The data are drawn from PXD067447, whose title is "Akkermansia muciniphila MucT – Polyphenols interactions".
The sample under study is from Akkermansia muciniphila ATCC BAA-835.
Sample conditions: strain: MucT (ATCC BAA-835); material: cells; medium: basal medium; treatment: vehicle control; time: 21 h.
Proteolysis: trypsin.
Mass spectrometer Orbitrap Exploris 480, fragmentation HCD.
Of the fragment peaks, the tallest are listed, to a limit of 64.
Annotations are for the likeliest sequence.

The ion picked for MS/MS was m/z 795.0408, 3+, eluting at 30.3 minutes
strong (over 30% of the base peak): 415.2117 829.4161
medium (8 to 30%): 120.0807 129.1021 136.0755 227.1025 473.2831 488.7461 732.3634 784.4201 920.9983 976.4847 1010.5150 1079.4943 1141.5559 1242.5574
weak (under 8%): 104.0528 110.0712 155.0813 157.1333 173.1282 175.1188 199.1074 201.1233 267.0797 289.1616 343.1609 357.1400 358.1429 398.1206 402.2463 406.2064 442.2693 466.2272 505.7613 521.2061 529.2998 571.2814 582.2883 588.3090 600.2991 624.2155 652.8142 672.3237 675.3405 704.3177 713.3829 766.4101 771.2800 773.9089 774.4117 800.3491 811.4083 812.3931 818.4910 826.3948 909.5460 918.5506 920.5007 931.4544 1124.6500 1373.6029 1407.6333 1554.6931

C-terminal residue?
R = arginine.

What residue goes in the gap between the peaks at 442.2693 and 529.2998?
It works out to 87.0305, which fits serine (S) (residue mass 87.0320).

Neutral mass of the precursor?
2382.101 Da = 3 × (m/z − 1.00728).

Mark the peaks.
829.4161 y8 | 415.2117 y8 2+ | 1079.4943 y10 | 732.3634 y7 | 784.4201 b8 | 120.0807 Imm-F | 976.4847 y9 | 136.0755 Imm-Y | 227.1025 int. PE | 1010.5150 b10 | 473.2831 y4 | 1242.5574 y11 | 1141.5559 b11 | 488.7461 y9 2+ | 358.1429 int. PEM | 675.3405 y6 | 104.0528 Imm-M | 529.2998 b5 | 766.4101 b8-H2O | 624.2155 int. PEMYC | 1407.6333 b13 | 505.7613 b10 2+ | 588.3090 y5 | 1373.6029 y12 | 175.1188 y1 | 199.1074 int. PE-CO | 157.1333 a2 | 343.1609 int. SPSA | 267.0797 int. YC | 812.3931 y8-NH3 | 771.2800 int. PEMYCF | 713.3829 b7 | 398.1206 int. MYC | 704.3177 b13 2+ | 406.2064 y8-H2O 2+ | 800.3491 y14 2+ | 521.2061 int. PEMY | 571.2814 b11 2+ | 289.1616 y2 | 1554.6931 b14 | 155.0813 int. PG | 402.2463 y3 | 357.1400 int. PGSD | 652.8142 b12 2+ | 442.2693 b4 | 811.4083 y8-H2O

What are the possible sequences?
ALKESPSAPEMYCFPGSDAINR - 99%

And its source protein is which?
Phosphoribosylamine--glycine ligase (purD, B2UN65), residues 18 to 39.

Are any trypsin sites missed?
The count is 1, after K3.